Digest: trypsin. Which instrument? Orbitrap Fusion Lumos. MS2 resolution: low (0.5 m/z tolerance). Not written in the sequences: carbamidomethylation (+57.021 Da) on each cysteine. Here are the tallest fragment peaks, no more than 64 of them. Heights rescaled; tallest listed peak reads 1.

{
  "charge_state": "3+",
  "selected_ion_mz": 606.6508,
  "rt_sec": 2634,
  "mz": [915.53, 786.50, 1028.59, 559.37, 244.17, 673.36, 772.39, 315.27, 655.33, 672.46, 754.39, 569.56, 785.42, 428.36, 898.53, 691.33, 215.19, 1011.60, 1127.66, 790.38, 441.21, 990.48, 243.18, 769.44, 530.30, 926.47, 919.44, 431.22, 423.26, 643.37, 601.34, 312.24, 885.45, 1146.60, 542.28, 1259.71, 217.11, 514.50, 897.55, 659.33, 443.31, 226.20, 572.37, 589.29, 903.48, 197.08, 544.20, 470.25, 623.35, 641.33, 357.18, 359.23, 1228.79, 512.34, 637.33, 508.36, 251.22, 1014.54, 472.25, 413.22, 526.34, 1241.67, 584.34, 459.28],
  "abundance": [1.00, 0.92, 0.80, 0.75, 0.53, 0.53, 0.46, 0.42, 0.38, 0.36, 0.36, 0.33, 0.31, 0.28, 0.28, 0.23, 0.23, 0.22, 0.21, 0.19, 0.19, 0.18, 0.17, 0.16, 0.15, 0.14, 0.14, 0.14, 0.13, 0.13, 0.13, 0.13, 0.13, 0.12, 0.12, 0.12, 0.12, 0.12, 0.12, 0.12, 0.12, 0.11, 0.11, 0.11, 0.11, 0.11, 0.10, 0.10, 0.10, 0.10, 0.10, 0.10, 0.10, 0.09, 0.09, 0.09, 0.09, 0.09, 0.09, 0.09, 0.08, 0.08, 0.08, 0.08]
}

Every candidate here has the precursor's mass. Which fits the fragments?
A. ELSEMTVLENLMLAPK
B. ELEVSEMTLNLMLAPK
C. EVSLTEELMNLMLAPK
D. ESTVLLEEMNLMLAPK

Candidate A. b and y ions that find a matching peak: 18 for A, 10 for B, 11 for C and 13 for D.

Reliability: firm
Matched peaks:
244.17  y2
315.27  y3
428.36  y4
559.37  y5
672.46  y6
786.50  y7
915.53  y8
1028.59  y9
1127.66  y10
1228.79  y11
243.18  b2
459.28  b4
691.33  b6
790.38  b7
903.48  b8
1146.60  b10
1259.71  b11
226.20  y2-H2O
769.44  y7-NH3
897.55  y8-H2O
898.53  y8-NH3
1011.60  y9-NH3
312.24  b3-H2O
441.21  b4-H2O
572.37  b5-H2O
673.36  b6-H2O
772.39  b7-H2O
885.45  b8-H2O
443.31  b8-H2O^2
1014.54  b9-H2O
1241.67  b11-H2O
215.19  a2
431.22  a4